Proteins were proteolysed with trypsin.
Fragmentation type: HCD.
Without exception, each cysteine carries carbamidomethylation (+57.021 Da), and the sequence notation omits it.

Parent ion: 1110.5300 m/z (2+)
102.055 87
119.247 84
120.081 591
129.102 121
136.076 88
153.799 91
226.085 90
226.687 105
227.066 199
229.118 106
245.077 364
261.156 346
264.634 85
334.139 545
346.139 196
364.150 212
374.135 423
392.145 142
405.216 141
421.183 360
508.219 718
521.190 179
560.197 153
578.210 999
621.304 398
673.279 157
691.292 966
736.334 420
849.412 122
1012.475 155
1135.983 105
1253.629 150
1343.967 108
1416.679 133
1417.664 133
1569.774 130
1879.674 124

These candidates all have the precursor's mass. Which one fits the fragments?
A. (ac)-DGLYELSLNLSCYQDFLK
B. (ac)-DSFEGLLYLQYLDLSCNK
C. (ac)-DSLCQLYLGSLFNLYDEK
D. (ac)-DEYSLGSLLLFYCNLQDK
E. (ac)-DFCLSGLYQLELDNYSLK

B fits best. Matched b and y ion counts: 0 for A, 14 for B, 1 for C, 0 for D and 0 for E.

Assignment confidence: 0.99
Fragment assignments:
b5: 578.210
b6: 691.292
y4: 508.219
F immonium: 120.081
internal FEG: 334.139
b3-H2O: 374.135
y6: 736.334
y5: 621.304
b2: 245.077
y3: 421.183
y2: 261.156
a3: 364.150
b2-H2O: 227.066
b4: 521.190
b6-H2O: 673.279
y8: 1012.475
b5-H2O: 560.197
y10: 1253.629
b3: 392.145
internal YLQ: 405.216
y11: 1416.679
y7: 849.412
y1-H2O: 129.102
internal LD: 229.118
Y immonium: 136.076
E immonium: 102.055